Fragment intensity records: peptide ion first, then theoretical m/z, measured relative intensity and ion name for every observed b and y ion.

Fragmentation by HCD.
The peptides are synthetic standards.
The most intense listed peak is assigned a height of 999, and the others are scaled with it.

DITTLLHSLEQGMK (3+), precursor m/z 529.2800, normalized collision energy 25
147.113 : 17 "y1"
229.118 : 103 "b2"
278.153 : 8 "y2"
330.166 : 13 "b3"
335.175 : 10 "y3"
463.233 : 8 "y4"
465.229 : 33 "y8^2"
521.771 : 42 "y9^2"
578.313 : 61 "y10^2"
592.276 : 7 "y5"
628.837 : 160 "y11^2"
679.361 : 999 "y12^2"
705.360 : 8 "y6"
792.392 : 42 "y7"
929.451 : 49 "y8"
1042.535 : 21 "y9"
1155.619 : 6 "y10"

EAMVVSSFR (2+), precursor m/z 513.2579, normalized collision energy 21
175.119 : 14 "y1"
201.087 : 179 "b2"
298.164 : 6 "y5^2"
322.187 : 25 "y2"
332.127 : 188 "b3"
347.698 : 37 "y6^2"
409.219 : 97 "y3"
431.196 : 125 "b4"
448.737 : 8 "y8^2"
496.251 : 710 "y4"
530.264 : 45 "b5"
595.320 : 999 "y5"
617.296 : 8 "b6"
694.388 : 286 "y6"
825.429 : 149 "y7"
896.466 : 8 "y8"

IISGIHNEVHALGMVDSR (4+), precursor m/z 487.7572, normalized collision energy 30
175.119 : 68 "y1"
227.175 : 137 "b2"
262.151 : 999 "y2"
371.229 : 13 "b4"
377.178 : 101 "y3"
424.718 : 13 "y8^2"
476.246 : 131 "y4"
488.905 : 198 "y13^3"
493.248 : 145 "y9^2"
526.600 : 55 "y14^3"
542.782 : 73 "y10^2"
545.607 : 105 "y15^3"
550.796 : 60 "b10^2"
574.618 : 772 "y16^3"
586.315 : 95 "b11^2"
607.287 : 151 "y5"
612.312 : 249 "y17^3"
664.308 : 879 "y6"
671.367 : 82 "b13^2"
732.854 : 349 "y13^2"
777.392 : 456 "y7"
789.396 : 14 "y14^2"
817.907 : 86 "y15^2"
848.429 : 343 "y8"
861.423 : 119 "y16^2"
963.526 : 17 "b9"
985.488 : 67 "y9"